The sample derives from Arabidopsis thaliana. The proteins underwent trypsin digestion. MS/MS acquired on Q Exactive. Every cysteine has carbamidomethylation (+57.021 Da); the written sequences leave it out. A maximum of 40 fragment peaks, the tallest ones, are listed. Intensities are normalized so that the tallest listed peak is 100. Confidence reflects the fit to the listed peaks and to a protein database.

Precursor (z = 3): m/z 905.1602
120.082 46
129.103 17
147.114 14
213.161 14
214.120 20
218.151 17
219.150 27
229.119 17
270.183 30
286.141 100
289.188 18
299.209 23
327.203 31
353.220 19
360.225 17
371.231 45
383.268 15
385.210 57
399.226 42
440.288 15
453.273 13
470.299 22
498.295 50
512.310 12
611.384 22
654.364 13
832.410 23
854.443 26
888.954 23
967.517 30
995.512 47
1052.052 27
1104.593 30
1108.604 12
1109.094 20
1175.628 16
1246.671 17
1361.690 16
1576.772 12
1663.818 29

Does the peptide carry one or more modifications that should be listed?
The answer is no.

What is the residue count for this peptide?
It contains 27 residues.

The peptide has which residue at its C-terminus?
Lysine (K).

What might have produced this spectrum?
LDGLVIIGGVISNTDAAHLAEFFAAAK - 99%

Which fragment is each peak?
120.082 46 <imm. F>
129.103 17 <y1-H2O+>
147.114 14 <y1+>
213.161 14 <int. LV>
214.120 20 <int. GGV>
218.151 17 <y2+>
219.150 27 <?>
229.119 17 <b2+>
270.183 30 <int. GLV>
286.141 100 <b3+>
289.188 18 <y3+>
299.209 23 <?>
327.203 31 <int. IGGV>
353.220 19 <?>
360.225 17 <y4+>
371.231 45 <a4+>
383.268 15 <int. GLVI>
385.210 57 <int. DGLV>
399.226 42 <b4+>
440.288 15 <?>
453.273 13 <?>
470.299 22 <a5+>
498.295 50 <b5+>
512.310 12 <?>
611.384 22 <b6+>
654.364 13 <y6+>
832.410 23 <y16++>
854.443 26 <y8+>
888.954 23 <y17++>
967.517 30 <?>
995.512 47 <y20++>
1052.052 27 <y21++>
1104.593 30 <y10+>
1108.604 12 <y22++>
1109.094 20 <?>
1175.628 16 <y11+>
1246.671 17 <y12+>
1361.690 16 <y13+>
1576.772 12 <y15+>
1663.818 29 <y16+>